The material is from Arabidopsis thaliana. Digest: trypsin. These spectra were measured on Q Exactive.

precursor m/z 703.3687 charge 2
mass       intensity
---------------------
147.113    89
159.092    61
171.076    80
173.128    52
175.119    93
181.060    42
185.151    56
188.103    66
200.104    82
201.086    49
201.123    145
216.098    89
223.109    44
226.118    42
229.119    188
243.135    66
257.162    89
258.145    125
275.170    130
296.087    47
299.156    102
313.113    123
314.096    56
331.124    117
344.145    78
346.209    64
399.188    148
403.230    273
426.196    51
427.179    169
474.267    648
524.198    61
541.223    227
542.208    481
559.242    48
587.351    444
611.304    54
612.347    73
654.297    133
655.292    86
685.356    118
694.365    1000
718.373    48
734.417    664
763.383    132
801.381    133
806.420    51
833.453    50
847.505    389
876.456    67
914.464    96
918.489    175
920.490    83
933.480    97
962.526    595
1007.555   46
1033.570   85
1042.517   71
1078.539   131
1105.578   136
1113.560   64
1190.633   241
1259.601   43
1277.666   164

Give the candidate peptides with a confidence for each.
QSDLDLFIAGAQK (very high)

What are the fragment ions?
  694.365 prec-H2O++
  734.417 y(7)
  474.267 y(5)
  962.526 y(9)
  542.208 b(5)-NH3
  587.351 y(6)
  847.505 y(8)
  403.230 y(4)
  1190.633 y(11)
  541.223 b(5)-H2O
  229.119 internal DL
  427.179 b(4)-NH3
  1277.666 y(12)
  201.123 internal DL-CO
  801.381 b(7)-H2O
  275.170 y(2)
  258.145 y(2)-NH3
  313.113 b(3)-H2O
  331.124 b(3)
  914.464 b(8)-H2O
  147.113 y(1)
  216.098 b(2)
  257.162 y(2)-H2O
  655.292 b(6)-NH3
  200.104 internal AQ
  344.145 internal DLD
  1042.517 b(10)-H2O
  188.103 a(2)
  1113.560 b(11)-H2O
  346.209 y(3)
  314.096 b(3)-NH3
  426.196 b(4)-H2O
  559.242 b(5)

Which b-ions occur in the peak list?
b2, b3 and b5.

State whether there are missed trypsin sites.
None.